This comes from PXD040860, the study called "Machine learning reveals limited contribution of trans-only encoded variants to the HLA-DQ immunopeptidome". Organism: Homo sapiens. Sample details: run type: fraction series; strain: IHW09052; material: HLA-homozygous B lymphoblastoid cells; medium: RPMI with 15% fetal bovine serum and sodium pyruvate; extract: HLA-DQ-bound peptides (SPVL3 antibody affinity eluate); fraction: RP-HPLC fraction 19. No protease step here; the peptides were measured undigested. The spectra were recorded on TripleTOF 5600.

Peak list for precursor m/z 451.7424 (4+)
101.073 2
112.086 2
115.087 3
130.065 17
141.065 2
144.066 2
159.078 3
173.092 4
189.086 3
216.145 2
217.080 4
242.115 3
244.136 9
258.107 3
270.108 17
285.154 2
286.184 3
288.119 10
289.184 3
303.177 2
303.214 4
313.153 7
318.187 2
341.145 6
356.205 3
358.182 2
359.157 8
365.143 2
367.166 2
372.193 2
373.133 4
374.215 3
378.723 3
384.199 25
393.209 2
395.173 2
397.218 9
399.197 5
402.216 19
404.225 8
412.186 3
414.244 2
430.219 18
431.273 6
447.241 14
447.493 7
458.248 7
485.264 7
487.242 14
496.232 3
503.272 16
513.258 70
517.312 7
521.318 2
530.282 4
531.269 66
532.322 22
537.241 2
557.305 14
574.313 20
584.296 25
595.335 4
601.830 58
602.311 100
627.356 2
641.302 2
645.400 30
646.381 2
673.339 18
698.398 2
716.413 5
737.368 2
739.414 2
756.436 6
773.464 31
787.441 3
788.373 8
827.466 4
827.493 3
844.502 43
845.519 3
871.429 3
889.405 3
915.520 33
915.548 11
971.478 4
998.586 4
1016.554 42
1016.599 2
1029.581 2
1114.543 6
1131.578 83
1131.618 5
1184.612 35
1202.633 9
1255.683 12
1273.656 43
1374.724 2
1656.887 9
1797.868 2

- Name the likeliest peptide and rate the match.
  RSWTAADTAAQITQRK (prob. 99%)

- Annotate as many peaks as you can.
  112.086 imm. R-17
173.092 TA internal
189.086 DT-28 internal
216.145 a(2)
217.080 DT internal
244.136 b(2)
258.107 AAD internal
270.108 ADT-18 internal
286.184 y(2)-17
288.119 ADT internal
303.214 y(2)
359.157 TAAD internal
378.723 y(6)-17^2
414.244 y(3)-17
430.219 b(3)
431.273 y(3)
447.241 precursor-18^4
447.493 precursor-17^4
503.272 a(4)
513.258 b(4)-18
531.269 b(4)
532.322 y(4)
557.305 y(10)-18^2
574.313 a(5)
584.296 b(5)-18
601.830 y(11)^2
602.311 b(5)
645.400 y(5)
673.339 b(6)
756.436 y(6)-17
773.464 y(6)
788.373 b(7)
827.466 y(7)-17
844.502 y(7)
889.405 b(8)
915.548 y(8)
998.586 y(9)-18
1016.599 y(9)
1131.618 y(10)
1202.633 y(11)
1255.683 y(12)-18
1374.724 y(13)

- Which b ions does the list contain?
  b2, b3, b4, b5, b6, b7 and b8.

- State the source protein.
  HLA class I histocompatibility antigen, B alpha chain (HLA-B, P01889), residues 155 to 170 (not unique: other genes encoding it, 1).

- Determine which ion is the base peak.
  The peak at m/z 602.311 is the ion b(5), which here means the first 5 residues (RSWTA), charge 1+.

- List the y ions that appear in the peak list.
  y2, y3, y4, y5, y6, y7, y8, y9, y10, y11 and y13.